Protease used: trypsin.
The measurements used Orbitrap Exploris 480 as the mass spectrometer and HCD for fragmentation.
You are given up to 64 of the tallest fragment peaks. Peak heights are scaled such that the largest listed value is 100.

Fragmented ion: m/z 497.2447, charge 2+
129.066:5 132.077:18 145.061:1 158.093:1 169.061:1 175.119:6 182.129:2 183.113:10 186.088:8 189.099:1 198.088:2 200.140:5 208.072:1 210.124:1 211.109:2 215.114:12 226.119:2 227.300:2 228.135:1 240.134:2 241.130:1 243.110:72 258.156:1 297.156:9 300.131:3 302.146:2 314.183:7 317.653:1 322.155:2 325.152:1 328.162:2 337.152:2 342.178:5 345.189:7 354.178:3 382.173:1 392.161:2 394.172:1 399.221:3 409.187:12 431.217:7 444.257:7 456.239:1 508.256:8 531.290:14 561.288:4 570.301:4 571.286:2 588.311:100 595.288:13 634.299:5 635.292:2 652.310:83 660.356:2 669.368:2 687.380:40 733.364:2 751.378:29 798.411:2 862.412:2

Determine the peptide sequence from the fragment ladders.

The precursor sits at m/z 497.2447 with charge 2+, so the neutral mass is 992.475 Da.

y series, reading in from the C-terminus, initial value water plus a proton (19.018):
y1 175.119: +156.101 = R
y2 322.155: +147.036 = M(+15.99)
y3 409.187: +87.032 = S
y4 508.256: +99.069 = V
y5 595.288: +87.032 = S
y6 652.310: +57.022 = G
y7 751.378: +99.068 = V
Subtract the last y ion from the whole peptide (MH+): 242.10 = a gap (could be N + Q, in either order)

The b ladder begins at 1.007 (a proton) and is read from the N-terminus:
b 243.110: +242.103 = a gap (could be N + Q, in either order)
b 342.178: +99.068 = V

Reading, N- to C-terminus: [242.103]VGSVSM(+15.99)R (unresolved stretches are given as masses).

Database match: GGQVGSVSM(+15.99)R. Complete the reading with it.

242.103 = GGQ (calculated 242.102)
Whole peptide: calculated 992.471 Da, measured 992.475.

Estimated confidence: 99%
Assignments: internal GS 145.061; y1-NH3 158.093; y1 175.119; internal GQ 186.088; internal QV-CO 200.140; a3 215.114; internal QV 228.135; b3 243.110; y2-CH4SO 258.156; a4 314.183; y6-H2O 2+ 317.653; y2 322.155; b4-NH3 325.152; b4 342.178; y3-CH4SO 345.189; b5-NH3 382.173; y3-NH3 392.161; y3 409.187; y8-H2O 2+ 431.217; y4-CH4SO 444.257; y4 508.256; y5-CH4SO 531.290; y6-CH4SO 588.311; y5 595.288; y6-H2O 634.299; y6 652.310; y7-CH4SO 687.380; y7-H2O 733.364; y7 751.378; y8-NH3 862.412